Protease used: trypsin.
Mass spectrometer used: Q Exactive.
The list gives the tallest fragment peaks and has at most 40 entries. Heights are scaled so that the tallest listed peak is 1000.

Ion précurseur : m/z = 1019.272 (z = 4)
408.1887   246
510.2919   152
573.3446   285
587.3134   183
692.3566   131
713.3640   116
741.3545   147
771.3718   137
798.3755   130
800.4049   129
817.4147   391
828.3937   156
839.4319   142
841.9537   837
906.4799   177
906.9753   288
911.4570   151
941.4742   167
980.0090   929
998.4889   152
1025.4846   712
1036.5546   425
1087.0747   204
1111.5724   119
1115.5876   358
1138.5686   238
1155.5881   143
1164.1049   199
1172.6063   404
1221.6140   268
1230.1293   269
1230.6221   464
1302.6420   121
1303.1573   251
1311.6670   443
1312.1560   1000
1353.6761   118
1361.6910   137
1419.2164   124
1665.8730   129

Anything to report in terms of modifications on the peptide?
None to report.

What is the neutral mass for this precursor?
That works out to 4073.059 Da: (m/z − 1.00728) × 4.

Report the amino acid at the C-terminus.
Arginine, i.e. R.

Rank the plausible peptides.
ISPFYYGLGIQNVYDNGTIFEPAILDIKDEDLRER (prob. 99%)

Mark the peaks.
int PFY 408.19
int PAILD 510.29
y4 573.34
y9 2+ 587.31
y11-H2O 2+ 692.36
int PFYYGL 741.35
b6 771.37
y6 817.41
b7 828.39
y14 2+ 841.95
y15 2+ 906.48
y15 2+ 13C 906.98
b8 941.47
y16 2+ 980.01
b9 998.49
y17 2+ 1036.55
y18 2+ 1087.07
b10 1111.57
y19 2+ 1115.59
y20-NH3 2+ 1164.10
y20 2+ 1172.61
b11-H2O 1221.61
y21 2+ 1230.13
y21 2+ 13C 1230.62
y22-H2O 2+ 1302.64
y22 2+ 1311.67
b12 1353.68
y14-NH3 1665.87